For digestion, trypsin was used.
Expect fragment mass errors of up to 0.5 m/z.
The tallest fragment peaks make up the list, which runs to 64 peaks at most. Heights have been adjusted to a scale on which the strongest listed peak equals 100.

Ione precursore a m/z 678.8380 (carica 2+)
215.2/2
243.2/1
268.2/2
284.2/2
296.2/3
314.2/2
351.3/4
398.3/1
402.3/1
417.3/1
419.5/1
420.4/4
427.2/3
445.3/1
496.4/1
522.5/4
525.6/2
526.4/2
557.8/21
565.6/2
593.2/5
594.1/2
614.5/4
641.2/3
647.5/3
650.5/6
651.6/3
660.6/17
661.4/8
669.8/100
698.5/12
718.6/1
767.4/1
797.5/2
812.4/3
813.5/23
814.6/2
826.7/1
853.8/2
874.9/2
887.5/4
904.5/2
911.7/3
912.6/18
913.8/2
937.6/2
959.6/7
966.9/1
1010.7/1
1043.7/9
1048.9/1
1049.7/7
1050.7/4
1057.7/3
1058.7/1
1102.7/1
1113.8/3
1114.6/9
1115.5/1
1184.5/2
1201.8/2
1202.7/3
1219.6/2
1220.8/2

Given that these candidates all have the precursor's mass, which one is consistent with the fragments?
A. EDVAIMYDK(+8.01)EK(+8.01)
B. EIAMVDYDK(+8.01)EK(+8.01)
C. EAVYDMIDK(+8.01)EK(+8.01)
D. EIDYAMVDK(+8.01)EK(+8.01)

Best fit: B

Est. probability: 99%
Ion assignments: b3-H2O 296.2 | y3 420.4 | b4-H2O 427.2 | y8++ 522.5 | y9++ 557.8 | y10++ 614.5 | precursor-H2O++ 669.8 | y5 698.5 | y6 813.5 | y6 isotope 814.6 | y7 912.6 | y7 isotope 913.8 | y8 1043.7 | y9 1114.6 | y9 isotope 1115.5 | b10-H2O 1184.5 | b10 1202.7